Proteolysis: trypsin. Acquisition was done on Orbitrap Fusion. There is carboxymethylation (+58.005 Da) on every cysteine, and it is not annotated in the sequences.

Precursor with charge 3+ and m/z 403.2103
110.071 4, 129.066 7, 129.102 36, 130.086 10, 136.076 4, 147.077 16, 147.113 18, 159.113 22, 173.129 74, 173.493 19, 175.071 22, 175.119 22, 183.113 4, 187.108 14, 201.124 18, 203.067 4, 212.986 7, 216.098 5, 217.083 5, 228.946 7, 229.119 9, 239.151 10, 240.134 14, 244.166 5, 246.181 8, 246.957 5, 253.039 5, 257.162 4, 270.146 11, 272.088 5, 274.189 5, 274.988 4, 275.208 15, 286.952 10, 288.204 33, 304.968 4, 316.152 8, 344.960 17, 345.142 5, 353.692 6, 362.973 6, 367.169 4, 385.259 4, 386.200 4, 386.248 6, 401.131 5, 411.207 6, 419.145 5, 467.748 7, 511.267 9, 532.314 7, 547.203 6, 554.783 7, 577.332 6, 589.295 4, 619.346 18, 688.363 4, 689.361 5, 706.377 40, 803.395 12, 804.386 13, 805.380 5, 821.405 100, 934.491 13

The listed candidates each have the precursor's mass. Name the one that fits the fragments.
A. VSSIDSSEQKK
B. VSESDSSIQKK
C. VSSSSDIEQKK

A; VSSIDSSEQKK. Matched b and y ions per candidate: 13 for A, 6 for B and 8 for C.

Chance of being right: 99%
Fragment assignments:
* 129.102 = y1-18
* 130.086 = y1-17
* 147.077 = int. SS-28
* 147.113 = y1
* 159.113 = a2
* 173.129 = int. SI-28
* 175.071 = int. SS
* 183.113 = int. SI-18
* 187.108 = b2
* 201.124 = int. SI
* 203.067 = int. DS
* 217.083 = int. SE
* 229.119 = int. ID
* 257.162 = int. QK
* 275.208 = y2
* 316.152 = int. SID
* 345.142 = int. SEQ
* 353.692 = y6^2
* 385.259 = y3-18
* 386.248 = y3-17
* 411.207 = y7^2
* 419.145 = int. DSSE
* 467.748 = y8^2
* 511.267 = y9^2
* 532.314 = y4
* 554.783 = y10^2
* 589.295 = b6
* 619.346 = y5
* 688.363 = y6-18
* 689.361 = y6-17
* 706.377 = y6
* 803.395 = y7-18
* 804.386 = y7-17
* 821.405 = y7
* 934.491 = y8